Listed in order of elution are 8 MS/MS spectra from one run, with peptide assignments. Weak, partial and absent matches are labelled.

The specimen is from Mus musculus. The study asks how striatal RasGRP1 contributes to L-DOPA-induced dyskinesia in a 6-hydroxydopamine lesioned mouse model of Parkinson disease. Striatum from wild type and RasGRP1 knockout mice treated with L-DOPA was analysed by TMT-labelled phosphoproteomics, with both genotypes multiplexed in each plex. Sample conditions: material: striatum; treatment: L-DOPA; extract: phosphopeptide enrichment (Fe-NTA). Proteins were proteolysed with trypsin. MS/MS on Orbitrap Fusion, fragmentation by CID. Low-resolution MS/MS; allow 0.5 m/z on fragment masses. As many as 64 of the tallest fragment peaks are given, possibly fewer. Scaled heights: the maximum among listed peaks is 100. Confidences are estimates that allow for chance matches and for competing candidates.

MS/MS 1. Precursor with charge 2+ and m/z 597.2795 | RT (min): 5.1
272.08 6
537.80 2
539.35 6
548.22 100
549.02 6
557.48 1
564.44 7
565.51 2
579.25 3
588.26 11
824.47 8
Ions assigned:
272.08 y2 +PR
824.47 b6-H3PO4
548.22 parent-H3PO4(2+)
588.26 parent-H2O(2+)
Peptide: (+229.16)-ETHSAS(+79.97)PR (tentative, 45%); alternatively (+229.16)-ETHS(+79.97)ASPR (doubtful, 5%); alternatively (+229.16)-ET(+79.97)HSASPR (doubtful, 5%); alternatively other (tentative, 45%)
The site of the modification is ambiguous.

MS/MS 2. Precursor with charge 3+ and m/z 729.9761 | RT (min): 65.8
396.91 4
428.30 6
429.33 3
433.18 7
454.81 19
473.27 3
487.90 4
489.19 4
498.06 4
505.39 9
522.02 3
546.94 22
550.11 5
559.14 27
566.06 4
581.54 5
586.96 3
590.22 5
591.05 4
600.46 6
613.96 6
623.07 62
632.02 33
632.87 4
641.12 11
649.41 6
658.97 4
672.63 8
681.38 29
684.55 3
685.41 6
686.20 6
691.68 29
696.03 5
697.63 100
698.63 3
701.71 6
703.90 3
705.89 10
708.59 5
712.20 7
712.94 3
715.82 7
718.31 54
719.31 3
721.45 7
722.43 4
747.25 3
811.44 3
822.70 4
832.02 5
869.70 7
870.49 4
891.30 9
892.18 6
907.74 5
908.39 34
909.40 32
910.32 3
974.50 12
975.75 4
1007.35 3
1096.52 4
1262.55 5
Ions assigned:
428.30 y4
811.44 y7 +DTS(+79.97)
908.39 y8 +P
454.81 y8(2+)
505.39 y9(2+) +T
1096.52 y10 +S
546.94 b8(2+)
590.22 b9(2+) +S
641.12 b10(2+) +T
891.30 y8-NH3
632.02 b10-H2O(2+)
832.02 b14-H3PO4(2+)
697.63 parent-H3PO4(3+)
892.18 y8-NH3 13C
Peptide: (+229.16)-HGS(+79.97)LSADDSTPDTS(+79.97)PGVR (tentative, 50%); alternatively (+229.16)-HGSLS(+79.97)ADDSTPDTS(+79.97)PGVR (tentative, 45%)
The site of the modification is ambiguous.

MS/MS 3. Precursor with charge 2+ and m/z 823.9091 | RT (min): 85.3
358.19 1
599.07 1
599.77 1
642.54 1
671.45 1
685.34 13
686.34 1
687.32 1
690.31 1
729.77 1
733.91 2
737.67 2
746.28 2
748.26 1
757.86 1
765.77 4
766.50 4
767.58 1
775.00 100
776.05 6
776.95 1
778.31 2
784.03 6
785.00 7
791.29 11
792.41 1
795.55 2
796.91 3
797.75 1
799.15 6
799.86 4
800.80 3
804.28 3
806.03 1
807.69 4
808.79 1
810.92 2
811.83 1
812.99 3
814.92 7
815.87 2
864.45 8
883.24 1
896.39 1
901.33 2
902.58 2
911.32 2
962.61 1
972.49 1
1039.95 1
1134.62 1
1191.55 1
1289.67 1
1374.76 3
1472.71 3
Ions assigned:
685.34 y6
1472.71 b12
1134.62 y11-H3PO4
1191.55 y12-H3PO4
778.31 b6-NH3
864.45 b7-H3PO4
1374.76 b12-H3PO4
775.00 parent-H3PO4(2+)
814.92 parent-H2O(2+)
686.34 y6 13C
Peptide: (+229.16)-QGPSPVS(+79.97)PNALDR (confident, 98%)
Mods: a TMT 6/10/11-plex tag on the N-terminus and phosphorylation on S7; Mass error: +0.5 ppm

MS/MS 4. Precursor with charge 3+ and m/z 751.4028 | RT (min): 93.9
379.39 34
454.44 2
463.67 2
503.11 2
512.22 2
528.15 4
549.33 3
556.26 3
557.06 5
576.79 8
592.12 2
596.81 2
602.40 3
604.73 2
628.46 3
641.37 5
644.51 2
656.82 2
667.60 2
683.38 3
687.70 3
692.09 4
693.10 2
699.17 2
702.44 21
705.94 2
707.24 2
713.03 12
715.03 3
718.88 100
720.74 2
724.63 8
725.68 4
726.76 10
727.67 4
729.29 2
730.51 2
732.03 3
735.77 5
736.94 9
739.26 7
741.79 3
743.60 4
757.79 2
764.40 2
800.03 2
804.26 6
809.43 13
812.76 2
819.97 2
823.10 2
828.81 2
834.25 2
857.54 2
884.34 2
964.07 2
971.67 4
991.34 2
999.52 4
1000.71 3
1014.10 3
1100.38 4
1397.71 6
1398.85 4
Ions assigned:
628.46 y6
729.29 y7 +T
971.67 y9 +EL
1397.71 y13
705.94 b8(2+)
379.39 b3-H3PO4(2+)
718.88 parent-H3PO4(3+)
1398.85 y13 13C
Peptide: (+229.16)-TK(+229.16)S(+79.97)PAEEELTPSAVVR (fairly confident, 85%); alternatively (+229.16)-T(+79.97)K(+229.16)SPAEEELTPSAVVR (doubtful, 5%)
The site of the modification is ambiguous.
Mods: a TMT 6/10/11-plex tag on the N-terminus, a TMT 6/10/11-plex tag on K2 and phosphorylation on S3; Mass error: -0.0 ppm

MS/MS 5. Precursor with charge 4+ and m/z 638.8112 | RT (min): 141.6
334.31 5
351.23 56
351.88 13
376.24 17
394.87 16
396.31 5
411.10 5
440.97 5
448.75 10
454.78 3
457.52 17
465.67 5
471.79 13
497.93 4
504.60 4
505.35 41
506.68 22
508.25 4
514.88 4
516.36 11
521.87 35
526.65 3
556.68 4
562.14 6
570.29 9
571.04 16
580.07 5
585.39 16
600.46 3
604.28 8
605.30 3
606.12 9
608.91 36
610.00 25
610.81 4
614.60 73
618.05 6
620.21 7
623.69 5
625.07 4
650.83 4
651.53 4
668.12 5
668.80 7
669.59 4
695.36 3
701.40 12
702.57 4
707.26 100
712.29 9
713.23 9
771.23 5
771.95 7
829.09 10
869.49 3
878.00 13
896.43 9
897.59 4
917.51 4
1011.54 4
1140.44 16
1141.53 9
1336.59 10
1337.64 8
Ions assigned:
376.24 y1 +K(+229.16)
505.35 y2 +E
604.28 y3 +V
701.40 y4 +P
351.23 y4(2+)
394.87 y5(2+) +S
917.51 y6 +E
608.91 y9(2+) +PDS
707.26 y11(2+) +PV
829.09 y13(2+) +DE
896.43 b6
448.75 b6(2+)
1011.54 b7 +D
1140.44 b8 +E
1336.59 b10 +PV
521.87 b8-H3PO4(2+)
570.29 b4-H3PO4 or b9-H3PO4(2+)
614.60 parent-H3PO4(4+)
605.30 y3 13C
702.57 y4 13C
897.59 b6 13C
1141.53 b8 13C
1337.64 b10 13C
Peptide: (+229.16)-ASLS(+79.97)PMDEPVPDSESPVEK(+229.16) (leaning, 80%); alternatively (+229.16)-AS(+79.97)LSPMDEPVPDSESPVEK(+229.16) (doubtful, 20%)
The site of the modification is ambiguous.

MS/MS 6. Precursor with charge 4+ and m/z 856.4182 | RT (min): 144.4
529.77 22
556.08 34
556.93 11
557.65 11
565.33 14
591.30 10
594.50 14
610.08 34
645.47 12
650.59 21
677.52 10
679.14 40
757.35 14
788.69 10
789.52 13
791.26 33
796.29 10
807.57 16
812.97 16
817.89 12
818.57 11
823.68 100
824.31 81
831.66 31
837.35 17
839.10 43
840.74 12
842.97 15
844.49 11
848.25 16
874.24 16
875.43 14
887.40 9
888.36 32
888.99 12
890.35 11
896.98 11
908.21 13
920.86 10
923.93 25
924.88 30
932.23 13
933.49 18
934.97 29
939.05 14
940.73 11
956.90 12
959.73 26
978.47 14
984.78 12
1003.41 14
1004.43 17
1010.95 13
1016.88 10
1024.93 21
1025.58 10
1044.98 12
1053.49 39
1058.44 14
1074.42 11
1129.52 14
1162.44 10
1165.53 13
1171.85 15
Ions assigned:
677.52 y4
1165.53 y8
839.10 y13(2+)
888.36 y14(2+) +V
923.93 y15(2+) +A
959.73 y16(2+) +A
1024.93 y17(2+) +M
1053.49 y18(2+) +G
1058.44 b8
824.31 b15(2+)
1129.52 b9 or b21(2+)
831.66 parent-H3PO4(4+)
Peptide: (+229.16)-SPPVAM(+15.99)ETASTGMAAVPDALDHS(+79.97)PSSTLK(+229.16) (tentative, 40%); alternatively (+229.16)-SPPVAM(+15.99)ETASTGMAAVPDALDHSPS(+79.97)STLK(+229.16) (doubtful, 20%); alternatively (+229.16)-SPPVAM(+15.99)ETASTGMAAVPDALDHSPSST(+79.97)LK(+229.16) (doubtful, 15%); alternatively (+229.16)-SPPVAM(+15.99)ETASTGMAAVPDALDHSPSS(+79.97)TLK(+229.16) (doubtful, 10%)
The site of the modification is ambiguous.

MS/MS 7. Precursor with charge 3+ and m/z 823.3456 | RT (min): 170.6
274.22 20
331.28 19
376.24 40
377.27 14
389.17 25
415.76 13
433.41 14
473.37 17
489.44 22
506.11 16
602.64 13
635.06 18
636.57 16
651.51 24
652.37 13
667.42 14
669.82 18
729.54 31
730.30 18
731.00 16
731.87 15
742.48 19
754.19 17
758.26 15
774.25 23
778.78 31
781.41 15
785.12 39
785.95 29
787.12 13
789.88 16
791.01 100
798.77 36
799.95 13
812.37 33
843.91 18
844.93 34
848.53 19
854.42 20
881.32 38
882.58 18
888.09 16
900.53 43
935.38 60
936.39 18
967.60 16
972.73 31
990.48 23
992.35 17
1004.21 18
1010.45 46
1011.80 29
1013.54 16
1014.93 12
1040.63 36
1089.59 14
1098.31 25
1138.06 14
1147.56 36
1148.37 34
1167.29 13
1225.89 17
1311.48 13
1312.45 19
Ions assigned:
274.22 y2 +VR
389.17 y3 +D
651.51 y5 +DF
881.32 y7 +TE
1010.45 y8 +E
1311.48 b9
844.93 b12(2+) +FET
1040.63 b15(2+) +EDF
1147.56 b17(2+) +DV
992.35 y8-H2O
781.41 b5-H3PO4
900.53 b13-H2O(2+)
791.01 parent-H3PO4(3+)
652.37 y5 13C
Peptide: (+229.16)-T(+79.97)PEELDDSDFETEDFDVR (leaning, 80%); alternatively (+229.16)-TPEELDDS(+79.97)DFETEDFDVR (doubtful, 15%)
The site of the modification is ambiguous.

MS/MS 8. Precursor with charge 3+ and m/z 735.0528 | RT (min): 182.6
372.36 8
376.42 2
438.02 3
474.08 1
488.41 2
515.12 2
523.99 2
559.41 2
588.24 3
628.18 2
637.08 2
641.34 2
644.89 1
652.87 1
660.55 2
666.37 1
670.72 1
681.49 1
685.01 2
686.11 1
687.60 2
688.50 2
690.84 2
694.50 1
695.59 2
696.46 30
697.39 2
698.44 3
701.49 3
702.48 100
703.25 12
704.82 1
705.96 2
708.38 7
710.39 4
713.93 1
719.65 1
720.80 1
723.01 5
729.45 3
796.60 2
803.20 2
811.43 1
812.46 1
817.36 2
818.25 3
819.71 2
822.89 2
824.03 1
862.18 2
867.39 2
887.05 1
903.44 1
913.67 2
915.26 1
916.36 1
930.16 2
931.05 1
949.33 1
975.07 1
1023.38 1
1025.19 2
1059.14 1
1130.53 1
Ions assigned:
559.41 y5
688.50 y6 +E
372.36 b3-H3PO4(2+)
438.02 b4-H3PO4(2+)
588.24 b7-H3PO4(2+)
702.48 parent-H3PO4(3+)
Peptide: (+229.16)-SK(+229.16)S(+79.97)MTAELEELASIR (tentative, 55%); alternatively (+229.16)-S(+79.97)K(+229.16)SMTAELEELASIR (tentative, 40%)
The site of the modification is ambiguous.